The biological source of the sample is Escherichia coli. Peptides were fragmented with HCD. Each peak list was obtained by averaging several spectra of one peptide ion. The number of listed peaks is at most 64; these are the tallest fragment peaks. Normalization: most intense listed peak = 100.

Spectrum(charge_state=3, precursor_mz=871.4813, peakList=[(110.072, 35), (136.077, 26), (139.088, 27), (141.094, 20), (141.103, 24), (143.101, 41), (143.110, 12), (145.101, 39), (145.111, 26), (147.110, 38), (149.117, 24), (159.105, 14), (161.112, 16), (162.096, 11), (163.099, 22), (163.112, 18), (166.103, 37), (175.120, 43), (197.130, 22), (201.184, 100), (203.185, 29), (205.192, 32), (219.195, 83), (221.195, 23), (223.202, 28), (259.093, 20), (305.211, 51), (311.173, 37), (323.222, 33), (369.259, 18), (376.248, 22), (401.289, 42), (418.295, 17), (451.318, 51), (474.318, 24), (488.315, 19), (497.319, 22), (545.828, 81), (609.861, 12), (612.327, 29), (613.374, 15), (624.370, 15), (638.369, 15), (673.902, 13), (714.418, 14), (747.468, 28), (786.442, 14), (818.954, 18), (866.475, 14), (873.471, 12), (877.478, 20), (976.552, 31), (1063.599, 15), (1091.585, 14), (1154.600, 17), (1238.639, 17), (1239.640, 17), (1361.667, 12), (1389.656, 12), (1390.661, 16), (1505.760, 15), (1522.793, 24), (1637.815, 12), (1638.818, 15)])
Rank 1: (itraq8)-K(itraq8)THN(deam)QGVFDVYTPDILR
Confidence in the match: firm, 99%
Elemental formula: C104[13C]14H186N30[15N]2O34
Cleavages seen: 13 of 16
Protein's organism: Escherichia coli
Order taken from the database: T2-H3, P13-D14
Peak assignments: 175.120 y1, 401.289 y3, 613.374 y5, 714.418 y6, 877.478 y7, 976.552 y8, 1091.585 y9, 1238.639 y10, 1522.793 y13, 1637.815 y14, 369.259 b1++, 488.315 b3++, 545.828 b4++, 609.861 b5++, 638.369 b6++, 818.954 b9++, 1505.760 y13-NH3, 1154.600 b15-NH3++, 110.072 imm. H, 136.077 imm. Y, 305.211 cleaved tag, 1239.640 y10 13C, 1638.818 y14 13C